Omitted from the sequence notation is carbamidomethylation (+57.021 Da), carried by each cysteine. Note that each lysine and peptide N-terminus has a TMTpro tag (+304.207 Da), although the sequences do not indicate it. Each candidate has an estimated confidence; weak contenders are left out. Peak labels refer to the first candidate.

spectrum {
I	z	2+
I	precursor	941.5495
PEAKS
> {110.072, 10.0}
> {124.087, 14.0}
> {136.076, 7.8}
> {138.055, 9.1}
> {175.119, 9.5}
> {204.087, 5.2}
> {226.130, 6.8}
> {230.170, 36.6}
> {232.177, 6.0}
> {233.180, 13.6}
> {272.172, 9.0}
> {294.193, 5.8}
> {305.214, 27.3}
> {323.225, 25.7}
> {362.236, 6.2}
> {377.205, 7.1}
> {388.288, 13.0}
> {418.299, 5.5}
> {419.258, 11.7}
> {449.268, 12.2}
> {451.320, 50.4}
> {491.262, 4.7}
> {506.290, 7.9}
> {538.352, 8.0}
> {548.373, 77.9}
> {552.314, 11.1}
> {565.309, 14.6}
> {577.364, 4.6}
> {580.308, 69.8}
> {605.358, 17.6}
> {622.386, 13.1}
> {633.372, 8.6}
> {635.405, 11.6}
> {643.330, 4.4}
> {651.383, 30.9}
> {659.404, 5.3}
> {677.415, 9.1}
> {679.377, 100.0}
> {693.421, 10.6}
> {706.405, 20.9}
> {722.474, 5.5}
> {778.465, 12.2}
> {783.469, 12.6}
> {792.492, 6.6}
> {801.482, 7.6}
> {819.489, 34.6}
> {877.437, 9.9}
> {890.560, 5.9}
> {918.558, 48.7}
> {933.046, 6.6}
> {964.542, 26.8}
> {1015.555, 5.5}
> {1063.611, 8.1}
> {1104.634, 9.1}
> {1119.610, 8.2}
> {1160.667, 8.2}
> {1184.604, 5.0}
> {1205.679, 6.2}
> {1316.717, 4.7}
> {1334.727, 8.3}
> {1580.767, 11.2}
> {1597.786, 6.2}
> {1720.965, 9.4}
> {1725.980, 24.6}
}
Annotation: y1 +K (451.320), y2 +P (548.373), y3 +E (677.415), y4 +T (778.465), y5 +W (964.542), y6 +V (1063.611), b1 +N (419.258), b2 +S (506.290), b3 +V (605.358), b4 +T (706.405), b5 +L (819.489), b6 +V (918.558), b7 +W (1104.634), b8 +T (1205.679), b9 +E (1334.727), y3-H2O (659.404), b5-H2O (801.482), b9-H2O (1316.717), a3 (577.364), a6 (890.560), prec-NH3++ (933.046), intact tag (305.214)
Match: NSVTLVWTEPK
Reliability: very strong, 99%
Close rivals: none in contention
Elemental formula: C74[13C]14H142N16[15N]4O24
Theoretical neutral mass: 1881.0857 Da
Error: -0.7 ppm
Matched intensity: 41%
Species: Python bivittatus
Order taken from the database: none

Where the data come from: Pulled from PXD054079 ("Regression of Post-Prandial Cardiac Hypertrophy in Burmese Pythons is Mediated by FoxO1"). The analysed material came from Python bivittatus. Sample conditions: material: heart ventricle tissue; mixed: pooled feeding timepoints (TMT multiplex). The digesting enzyme was trypsin. Spectrometer: Q Exactive HF-X. Processing: isotope clusters collapsed and converted to charge 1; other peaks left as measured.